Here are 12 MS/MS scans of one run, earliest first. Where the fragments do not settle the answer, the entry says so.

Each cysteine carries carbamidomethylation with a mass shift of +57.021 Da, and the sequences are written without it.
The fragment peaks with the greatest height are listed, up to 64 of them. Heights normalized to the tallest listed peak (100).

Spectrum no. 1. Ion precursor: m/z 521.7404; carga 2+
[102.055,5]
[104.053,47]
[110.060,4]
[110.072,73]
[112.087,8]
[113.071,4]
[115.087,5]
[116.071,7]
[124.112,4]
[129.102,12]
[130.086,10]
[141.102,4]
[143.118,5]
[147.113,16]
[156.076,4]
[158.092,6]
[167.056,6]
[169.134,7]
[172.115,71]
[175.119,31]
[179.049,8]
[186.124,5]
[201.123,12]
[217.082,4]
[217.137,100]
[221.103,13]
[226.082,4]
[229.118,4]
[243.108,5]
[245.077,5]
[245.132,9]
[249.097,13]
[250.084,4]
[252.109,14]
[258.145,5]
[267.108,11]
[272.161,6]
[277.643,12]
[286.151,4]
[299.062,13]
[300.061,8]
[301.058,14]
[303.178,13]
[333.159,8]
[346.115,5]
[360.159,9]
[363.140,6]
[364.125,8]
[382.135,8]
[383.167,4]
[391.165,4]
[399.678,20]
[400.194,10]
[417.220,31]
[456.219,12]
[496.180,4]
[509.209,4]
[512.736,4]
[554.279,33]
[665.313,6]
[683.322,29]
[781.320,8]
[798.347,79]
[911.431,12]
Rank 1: MIDEHNQR
Probability: 0.99
Competing matches: none
Labelled peaks: Imm-E 102.055; Imm-M 104.053; Imm-H 110.072; Imm-R-NH3 112.087; y(1)-NH3 158.092; y(1) 175.119; int ID-CO 201.123; int DE-CO 217.082; a(2) 217.137; int ID 229.118; int NQ 243.108; int DE 245.077; b(2) 245.132; int EH-H2O 249.097; int HN 252.109; int EH 267.108; y(4)^2 277.643; y(2)-NH3 286.151; y(2) 303.178; y(5)-H2O^2 333.159; b(3) 360.159; int DEH-H2O 364.125; int DEH 382.135; y(6)-NH3^2 391.165; y(6)^2 399.678; y(3)-NH3 400.194; y(3) 417.220; y(7)^2 456.219; int DEHN 496.180; int EHNQ 509.209; parent-H2O^2 512.736; y(4) 554.279; y(5)-H2O 665.313; y(5) 683.322; y(6)-NH3 781.320; y(6) 798.347; y(7) 911.431

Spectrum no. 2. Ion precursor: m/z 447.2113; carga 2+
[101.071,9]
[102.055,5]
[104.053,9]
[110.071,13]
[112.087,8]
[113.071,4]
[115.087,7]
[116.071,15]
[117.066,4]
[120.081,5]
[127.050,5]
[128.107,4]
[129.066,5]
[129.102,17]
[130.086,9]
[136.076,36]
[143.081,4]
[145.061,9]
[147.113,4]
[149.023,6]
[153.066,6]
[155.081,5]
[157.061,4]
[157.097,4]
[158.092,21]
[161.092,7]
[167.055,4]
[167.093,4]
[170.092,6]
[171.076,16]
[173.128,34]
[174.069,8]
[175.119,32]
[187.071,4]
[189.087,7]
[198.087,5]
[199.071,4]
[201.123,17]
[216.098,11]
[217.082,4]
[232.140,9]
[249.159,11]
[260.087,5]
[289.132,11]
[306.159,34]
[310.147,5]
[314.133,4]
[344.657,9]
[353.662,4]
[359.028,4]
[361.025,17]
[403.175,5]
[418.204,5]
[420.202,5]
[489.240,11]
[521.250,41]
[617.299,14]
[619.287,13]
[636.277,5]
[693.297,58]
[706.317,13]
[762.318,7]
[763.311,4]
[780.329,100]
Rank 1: ISGDTNMR
Probability: 0.99
Competing matches: none
Labelled peaks: Imm-M 104.053; Imm-R-NH3 112.087; int SG-CO 117.066; int SG-H2O 127.050; int SG 145.061; y(1)-NH3 158.092; a(2) 173.128; y(1) 175.119; int DT-CO 189.087; int TN-H2O 198.087; int DT-H2O 199.071; b(2) 201.123; int TN 216.098; int DT 217.082; int SGD 260.087; y(2)-NH3 289.132; y(2) 306.159; y(3)-NH3 403.175; y(3) 420.202; y(4) 521.250; y(5) 636.277; y(6) 693.297; y(7)-H2O 762.318; y(7) 780.329

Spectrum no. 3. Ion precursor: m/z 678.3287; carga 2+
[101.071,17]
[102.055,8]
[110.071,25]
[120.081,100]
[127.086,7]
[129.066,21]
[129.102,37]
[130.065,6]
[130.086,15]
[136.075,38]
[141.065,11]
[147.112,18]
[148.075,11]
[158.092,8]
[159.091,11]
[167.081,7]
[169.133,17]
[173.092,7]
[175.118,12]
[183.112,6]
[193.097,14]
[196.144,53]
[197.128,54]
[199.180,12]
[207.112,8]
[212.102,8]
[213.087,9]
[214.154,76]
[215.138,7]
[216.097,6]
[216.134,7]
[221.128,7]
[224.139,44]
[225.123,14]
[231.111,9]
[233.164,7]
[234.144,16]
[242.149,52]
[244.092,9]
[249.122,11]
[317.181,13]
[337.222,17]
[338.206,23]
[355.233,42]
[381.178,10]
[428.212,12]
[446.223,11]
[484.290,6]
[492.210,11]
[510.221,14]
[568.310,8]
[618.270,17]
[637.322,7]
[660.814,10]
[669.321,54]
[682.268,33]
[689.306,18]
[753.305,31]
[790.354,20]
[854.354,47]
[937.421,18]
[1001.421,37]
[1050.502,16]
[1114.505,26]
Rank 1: QLLFTAGDEM(ox)SK
Probability: 0.99
Competing matches: none
Labelled peaks: a(1) 101.071; Imm-E 102.055; Imm-F 120.081; int AG 129.066; y(1)-H2O 129.102; y(1)-NH3 130.086; y(1) 147.112; int TA 173.092; a(2) 214.154; y(2)-H2O 216.134; int FT-CO 221.128; b(2)-H2O 224.139; b(2)-NH3 225.123; int FT-H2O 231.111; y(2) 234.144; b(2) 242.149; int AGD 244.092; int FT 249.122; y(3)-CH4SO 317.181; b(3)-H2O 337.222; b(3)-NH3 338.206; b(3) 355.233; y(3) 381.178; y(4)-CH4SO 446.223; b(4)-H2O 484.290; y(4)-H2O 492.210; y(4) 510.221; y(6)-CH4SO 618.270; parent-H2O^2 669.321; y(6) 682.268; y(7)-CH4SO 689.306; y(7) 753.305; y(8)-CH4SO 790.354; y(8) 854.354; y(9)-CH4SO 937.421; y(9) 1001.421; y(10)-CH4SO 1050.502; y(10) 1114.505

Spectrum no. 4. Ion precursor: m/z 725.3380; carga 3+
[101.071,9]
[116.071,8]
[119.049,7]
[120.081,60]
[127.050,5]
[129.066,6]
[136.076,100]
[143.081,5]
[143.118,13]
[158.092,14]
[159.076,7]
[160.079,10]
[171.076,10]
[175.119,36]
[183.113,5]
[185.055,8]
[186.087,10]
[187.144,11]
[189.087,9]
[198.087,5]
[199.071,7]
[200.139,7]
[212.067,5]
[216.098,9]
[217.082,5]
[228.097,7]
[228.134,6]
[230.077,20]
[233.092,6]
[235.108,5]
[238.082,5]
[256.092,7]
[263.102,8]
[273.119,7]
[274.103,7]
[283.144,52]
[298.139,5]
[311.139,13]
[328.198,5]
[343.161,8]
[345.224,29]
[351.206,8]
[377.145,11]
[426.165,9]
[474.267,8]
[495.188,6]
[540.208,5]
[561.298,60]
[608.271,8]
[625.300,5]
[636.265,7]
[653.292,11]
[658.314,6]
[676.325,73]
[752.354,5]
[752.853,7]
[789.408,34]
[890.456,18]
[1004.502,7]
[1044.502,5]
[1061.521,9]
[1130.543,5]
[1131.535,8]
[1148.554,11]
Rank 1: YFDNLSTGQSGNTLDSEGIR
Probability: 0.99
Competing matches: none
Labelled peaks: Imm-Q 101.071; Imm-F 120.081; Imm-Y 136.076; y(1)-NH3 158.092; int TG 159.076; int ST-H2O 171.076; y(1) 175.119; int GQ 186.087; int ST 189.087; int QS-H2O 198.087; int SE-H2O 199.071; int NL-CO 200.139; int QS 216.098; int SE 217.082; int NL 228.134; int DN 230.077; int FD-CO 235.108; int SEG-H2O 256.092; int FD 263.102; int GQS 273.119; int SEG 274.103; a(2) 283.144; b(2) 311.139; y(3)-NH3 328.198; int DNL 343.161; y(3) 345.224; int FDN 377.145; b(3) 426.165; y(4) 474.267; b(4) 540.208; y(5) 561.298; a(5) 625.300; b(5)-NH3 636.265; b(5) 653.292; y(6)-H2O 658.314; y(6) 676.325; y(15)-H2O^2 752.354; y(15)-NH3^2 752.853; y(7) 789.408; y(8) 890.456; y(9) 1004.502; y(10)-NH3 1044.502; y(10) 1061.521; y(11)-H2O 1130.543; y(11)-NH3 1131.535; y(11) 1148.554

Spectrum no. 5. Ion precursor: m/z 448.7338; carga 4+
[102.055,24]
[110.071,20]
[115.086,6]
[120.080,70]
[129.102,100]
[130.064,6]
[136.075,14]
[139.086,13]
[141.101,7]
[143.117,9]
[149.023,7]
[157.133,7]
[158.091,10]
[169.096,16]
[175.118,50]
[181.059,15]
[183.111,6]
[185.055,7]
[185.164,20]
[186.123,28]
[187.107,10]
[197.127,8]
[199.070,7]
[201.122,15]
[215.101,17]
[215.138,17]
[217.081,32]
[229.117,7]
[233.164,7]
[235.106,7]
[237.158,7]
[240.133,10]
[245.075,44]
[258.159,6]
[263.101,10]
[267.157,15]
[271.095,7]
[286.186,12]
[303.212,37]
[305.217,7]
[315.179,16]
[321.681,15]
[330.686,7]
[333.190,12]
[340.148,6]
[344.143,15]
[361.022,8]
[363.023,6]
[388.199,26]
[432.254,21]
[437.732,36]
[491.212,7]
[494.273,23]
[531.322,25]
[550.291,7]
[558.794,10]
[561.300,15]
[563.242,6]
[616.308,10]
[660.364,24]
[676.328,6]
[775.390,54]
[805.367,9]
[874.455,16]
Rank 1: GKFDIDELVDEVEKR
Probability: 0.99
Competing matches: none
Labelled peaks: Imm-E 102.055; Imm-F 120.080; y(1)-NH3 158.091; b(2)-NH3 169.096; y(1) 175.118; b(2) 186.123; int VD-CO 187.107; int DI-CO 201.122; int VD 215.101; int DE-CO 217.081; int DI 229.117; int FD-CO 235.106; int DE 245.075; int FD 263.101; y(2)-NH3 286.186; y(2) 303.212; b(3)-H2O 315.179; y(5)-H2O^2 321.681; y(5)^2 330.686; b(3) 333.190; int DID 344.143; y(6)^2 388.199; y(3) 432.254; y(7)^2 437.732; int FDID 491.212; y(8)^2 494.273; y(4) 531.322; y(9)^2 558.794; b(5) 561.300; y(10)^2 616.308; y(5) 660.364; b(6) 676.328; y(6) 775.390; b(7) 805.367; y(7) 874.455

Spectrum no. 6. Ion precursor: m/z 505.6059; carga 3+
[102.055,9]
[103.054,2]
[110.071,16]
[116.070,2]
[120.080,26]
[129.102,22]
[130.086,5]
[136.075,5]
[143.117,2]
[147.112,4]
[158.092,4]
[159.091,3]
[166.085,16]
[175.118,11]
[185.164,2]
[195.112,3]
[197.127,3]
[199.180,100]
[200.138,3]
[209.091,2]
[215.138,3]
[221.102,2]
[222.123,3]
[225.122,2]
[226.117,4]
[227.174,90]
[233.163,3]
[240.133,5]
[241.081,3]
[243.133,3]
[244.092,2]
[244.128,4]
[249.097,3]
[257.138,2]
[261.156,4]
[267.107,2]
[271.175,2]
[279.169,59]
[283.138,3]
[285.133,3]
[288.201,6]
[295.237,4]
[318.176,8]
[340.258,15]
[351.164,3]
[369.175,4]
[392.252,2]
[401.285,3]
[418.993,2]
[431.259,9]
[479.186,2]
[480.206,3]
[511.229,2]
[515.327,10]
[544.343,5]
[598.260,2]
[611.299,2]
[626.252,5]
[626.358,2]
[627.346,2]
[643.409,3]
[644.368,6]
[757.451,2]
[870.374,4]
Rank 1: EKELEELENLLR
Probability: 0.90
Competing matches: none
Labelled peaks: a(1) 102.055; y(1)-NH3 158.092; y(1) 175.118; b(2)-H2O 240.133; y(2)-NH3 271.175; y(2) 288.201; b(3)-H2O 369.175; y(3) 401.285; y(4) 515.327; b(5)-H2O 611.299; y(5)-H2O 626.358; y(5)-NH3 627.346; y(5) 644.368; y(6) 757.451
Apparently also in the isolation window: DPEHFPFVLLGNK, 3+, precursor 504.93. Ions: y(1) 147.112; y(2) 261.156; y(3) 318.176; y(4) 431.259; b(4) 479.186; y(5) 544.343; b(5) 626.252; y(6) 643.409; b(7) 870.374

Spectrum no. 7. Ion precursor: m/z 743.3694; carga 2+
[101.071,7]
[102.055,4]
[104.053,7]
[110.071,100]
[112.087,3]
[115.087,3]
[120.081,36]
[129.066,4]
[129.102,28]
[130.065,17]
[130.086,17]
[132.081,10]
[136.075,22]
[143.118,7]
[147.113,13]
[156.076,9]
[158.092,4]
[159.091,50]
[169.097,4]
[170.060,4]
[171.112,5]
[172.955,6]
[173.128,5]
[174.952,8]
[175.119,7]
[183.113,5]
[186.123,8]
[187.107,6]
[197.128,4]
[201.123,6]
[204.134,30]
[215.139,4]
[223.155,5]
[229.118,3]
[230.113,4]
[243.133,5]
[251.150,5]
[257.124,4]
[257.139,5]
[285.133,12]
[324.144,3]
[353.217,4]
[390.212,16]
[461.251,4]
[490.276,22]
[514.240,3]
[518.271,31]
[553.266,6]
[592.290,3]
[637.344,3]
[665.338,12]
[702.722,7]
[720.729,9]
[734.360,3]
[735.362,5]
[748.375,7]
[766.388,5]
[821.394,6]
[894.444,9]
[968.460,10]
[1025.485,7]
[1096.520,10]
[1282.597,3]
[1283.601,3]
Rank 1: (pyro)-QGVLHFTQMAWGK
Probability: 0.99
Competing matches: none
Labelled peaks: Imm-Q 101.071; Imm-M 104.053; Imm-H 110.071; Imm-F 120.081; y(1)-H2O 129.102; y(1)-NH3 130.086; y(1) 147.113; Imm-W 159.091; y(2)-H2O 186.123; y(2)-NH3 187.107; y(2) 204.134; int LH-CO 223.155; int TQ 230.113; int LH 251.150; int HF-CO 257.139; int HF 285.133; y(3) 390.212; y(4) 461.251; a(5) 490.276; int HFTQ 514.240; b(5) 518.271; y(9)^2 553.266; y(5) 592.290; a(6) 637.344; b(6) 665.338; parent-H2O^2 734.360; b(7)-H2O 748.375; b(7) 766.388; y(7) 821.394; b(8) 894.444; y(8) 968.460; b(9) 1025.485; b(10) 1096.520; b(11) 1282.597; b(11) iso1 1283.601

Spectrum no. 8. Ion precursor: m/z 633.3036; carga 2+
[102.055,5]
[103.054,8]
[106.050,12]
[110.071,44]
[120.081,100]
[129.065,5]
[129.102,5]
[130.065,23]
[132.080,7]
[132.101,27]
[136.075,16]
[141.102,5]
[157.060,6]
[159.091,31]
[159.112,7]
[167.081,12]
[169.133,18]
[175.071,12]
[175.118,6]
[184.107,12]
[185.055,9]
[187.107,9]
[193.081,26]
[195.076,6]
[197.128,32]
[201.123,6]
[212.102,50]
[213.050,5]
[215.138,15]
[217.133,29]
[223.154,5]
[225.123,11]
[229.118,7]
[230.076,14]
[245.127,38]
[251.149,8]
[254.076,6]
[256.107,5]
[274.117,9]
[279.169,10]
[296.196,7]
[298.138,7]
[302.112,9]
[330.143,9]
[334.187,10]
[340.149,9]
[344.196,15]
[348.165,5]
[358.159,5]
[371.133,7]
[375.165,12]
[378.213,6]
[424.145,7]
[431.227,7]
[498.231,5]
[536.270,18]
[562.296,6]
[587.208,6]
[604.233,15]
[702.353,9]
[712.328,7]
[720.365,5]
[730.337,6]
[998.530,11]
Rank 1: EIDWSVPFVSS
Probability: 0.55
Competing matches: other (prob. 0.45)
Labelled peaks: a(1) 102.055; y(1) 106.050; Imm-F 120.081; Imm-W 159.091; y(2)-H2O 175.071; y(2) 193.081; a(2) 215.138; b(2)-H2O 225.123; b(3)-H2O 340.149; int VPF 344.196; b(3) 358.159; int SVPF 431.227; y(5) 536.270; b(6)-H2O 712.328; b(6) 730.337

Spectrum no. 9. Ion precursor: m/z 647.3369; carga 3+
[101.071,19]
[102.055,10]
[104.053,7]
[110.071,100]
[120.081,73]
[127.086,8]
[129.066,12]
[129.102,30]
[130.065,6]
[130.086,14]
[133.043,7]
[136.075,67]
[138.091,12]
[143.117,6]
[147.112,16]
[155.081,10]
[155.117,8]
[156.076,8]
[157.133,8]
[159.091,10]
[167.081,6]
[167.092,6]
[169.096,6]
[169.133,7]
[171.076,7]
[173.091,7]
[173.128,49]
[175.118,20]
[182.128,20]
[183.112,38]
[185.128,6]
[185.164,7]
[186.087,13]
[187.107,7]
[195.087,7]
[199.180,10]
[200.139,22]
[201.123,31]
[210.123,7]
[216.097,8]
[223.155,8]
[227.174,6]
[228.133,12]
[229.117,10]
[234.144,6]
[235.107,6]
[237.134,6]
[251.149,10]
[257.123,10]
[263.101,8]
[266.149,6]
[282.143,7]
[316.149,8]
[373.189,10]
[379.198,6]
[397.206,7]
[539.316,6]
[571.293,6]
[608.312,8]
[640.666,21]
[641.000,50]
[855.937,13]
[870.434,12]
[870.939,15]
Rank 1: no peptide assigned

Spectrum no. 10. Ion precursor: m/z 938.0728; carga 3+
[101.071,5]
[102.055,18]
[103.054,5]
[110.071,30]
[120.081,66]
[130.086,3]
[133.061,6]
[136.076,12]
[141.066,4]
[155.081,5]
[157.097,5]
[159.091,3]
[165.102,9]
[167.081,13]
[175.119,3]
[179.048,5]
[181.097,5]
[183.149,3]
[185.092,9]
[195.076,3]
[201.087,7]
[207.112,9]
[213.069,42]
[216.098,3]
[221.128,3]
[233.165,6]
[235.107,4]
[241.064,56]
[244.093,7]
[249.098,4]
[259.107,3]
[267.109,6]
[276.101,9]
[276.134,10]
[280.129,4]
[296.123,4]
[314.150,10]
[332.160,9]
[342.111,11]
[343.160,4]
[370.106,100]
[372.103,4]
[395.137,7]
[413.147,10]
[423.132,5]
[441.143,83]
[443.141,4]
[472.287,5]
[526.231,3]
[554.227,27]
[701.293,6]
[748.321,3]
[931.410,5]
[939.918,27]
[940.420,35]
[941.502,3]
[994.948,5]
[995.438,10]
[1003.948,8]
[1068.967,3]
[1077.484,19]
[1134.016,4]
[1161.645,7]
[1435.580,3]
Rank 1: unidentified

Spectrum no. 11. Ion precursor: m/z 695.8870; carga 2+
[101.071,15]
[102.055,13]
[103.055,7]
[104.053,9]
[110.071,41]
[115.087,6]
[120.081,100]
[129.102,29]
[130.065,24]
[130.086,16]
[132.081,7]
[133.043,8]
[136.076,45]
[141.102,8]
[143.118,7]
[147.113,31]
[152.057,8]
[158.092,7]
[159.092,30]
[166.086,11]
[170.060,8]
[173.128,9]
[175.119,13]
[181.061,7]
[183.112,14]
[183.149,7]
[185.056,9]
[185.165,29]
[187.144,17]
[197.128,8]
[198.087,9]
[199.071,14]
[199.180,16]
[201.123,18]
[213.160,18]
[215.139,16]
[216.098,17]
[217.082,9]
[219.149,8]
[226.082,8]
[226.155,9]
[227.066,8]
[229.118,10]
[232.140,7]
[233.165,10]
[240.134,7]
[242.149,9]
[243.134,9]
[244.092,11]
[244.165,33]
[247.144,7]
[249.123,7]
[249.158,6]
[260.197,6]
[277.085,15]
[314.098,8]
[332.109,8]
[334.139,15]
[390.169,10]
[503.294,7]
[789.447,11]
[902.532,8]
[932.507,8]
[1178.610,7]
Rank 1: IVM(ox)ELFADIVPK
Probability: 0.90
Competing matches: none
Labelled peaks: Imm-E 102.055; Imm-M 104.053; Imm-F 120.081; y(1)-H2O 129.102; y(1)-NH3 130.086; y(1) 147.113; a(2) 185.165; b(2) 213.160; y(2)-H2O 226.155; y(2) 244.165; int FAD 334.139; int M(ox)EL 390.169; y(7) 789.447; y(8) 902.532; y(10) 1178.610

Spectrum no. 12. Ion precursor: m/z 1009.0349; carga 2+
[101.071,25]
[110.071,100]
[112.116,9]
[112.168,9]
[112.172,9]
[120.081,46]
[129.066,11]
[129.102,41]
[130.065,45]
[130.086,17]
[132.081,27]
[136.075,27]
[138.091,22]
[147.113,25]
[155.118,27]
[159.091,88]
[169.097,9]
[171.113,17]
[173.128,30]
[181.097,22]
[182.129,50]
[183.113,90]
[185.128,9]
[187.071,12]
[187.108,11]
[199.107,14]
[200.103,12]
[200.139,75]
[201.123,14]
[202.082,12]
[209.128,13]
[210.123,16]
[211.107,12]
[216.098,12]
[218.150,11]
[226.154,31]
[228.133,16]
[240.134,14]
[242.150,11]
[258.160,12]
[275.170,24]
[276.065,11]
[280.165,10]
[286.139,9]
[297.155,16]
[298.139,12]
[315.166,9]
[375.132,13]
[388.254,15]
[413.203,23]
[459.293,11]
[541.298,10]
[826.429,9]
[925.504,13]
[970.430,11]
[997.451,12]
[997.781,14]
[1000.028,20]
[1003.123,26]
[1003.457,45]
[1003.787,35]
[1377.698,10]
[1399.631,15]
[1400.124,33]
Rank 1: KPTVDVGEVFTDAAQALGAK
Probability: 0.98
Competing matches: none
Labelled peaks: Imm-Q 101.071; Imm-F 120.081; y(1)-H2O 129.102; y(1)-NH3 130.086; y(1) 147.113; y(2)-H2O 200.139; y(2)-NH3 201.123; b(2)-NH3 209.128; y(2) 218.150; b(2) 226.154; y(3) 275.170; y(4) 388.254; y(5) 459.293; b(5) 541.298; b(8) 826.429; b(9) 925.504; parent-H2O^2 1000.028; y(14) 1377.698

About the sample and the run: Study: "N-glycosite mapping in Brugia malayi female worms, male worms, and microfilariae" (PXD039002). Source species: Brugia malayi. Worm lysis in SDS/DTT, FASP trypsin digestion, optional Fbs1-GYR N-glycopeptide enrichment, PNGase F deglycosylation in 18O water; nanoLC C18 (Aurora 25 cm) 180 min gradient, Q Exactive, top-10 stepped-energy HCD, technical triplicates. Proteolytic enzyme: trypsin. The peptide ions were fragmented by HCD; the mass spectrometer was Q Exactive.